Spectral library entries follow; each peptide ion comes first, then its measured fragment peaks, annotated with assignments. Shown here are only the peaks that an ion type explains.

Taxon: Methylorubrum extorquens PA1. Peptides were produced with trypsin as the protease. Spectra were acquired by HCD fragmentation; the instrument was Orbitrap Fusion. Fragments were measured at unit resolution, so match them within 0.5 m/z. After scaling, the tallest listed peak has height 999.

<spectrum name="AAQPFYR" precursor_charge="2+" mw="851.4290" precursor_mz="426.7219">
<mz_values>582.38 175.07 143.06 120.16 338.14 115.23 485.36 583.21 136.10</mz_values>
<intensity_values>999 312 306 283 216 203 178 132 46</intensity_values>
<label>"y4" "y1" "b2" "immonium F" "y2" "a2" "y3" "y4 isotope" "immonium Y"</label>
</spectrum>
Confidence in the match: 99%

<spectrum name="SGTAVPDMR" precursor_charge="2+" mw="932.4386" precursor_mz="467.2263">
<mz_values>306.09 518.24 299.09 617.37 688.38 246.04 398.15 228.03 175.12 519.23 317.17 501.29 421.31 618.35 500.16 689.30 145.04</mz_values>
<intensity_values>999 812 358 249 166 152 136 129 127 121 116 67 56 53 50 44 41</intensity_values>
<label>"y2" "y4" "b4-18" "y5" "y6" "b3" "b5-18" "b3-18" "y1" "y4 isotope" "b4" "y4-17" "y3" "y5 isotope" "y4-18" "y6 isotope" "b2"</label>
</spectrum>
Confidence in the match: 99%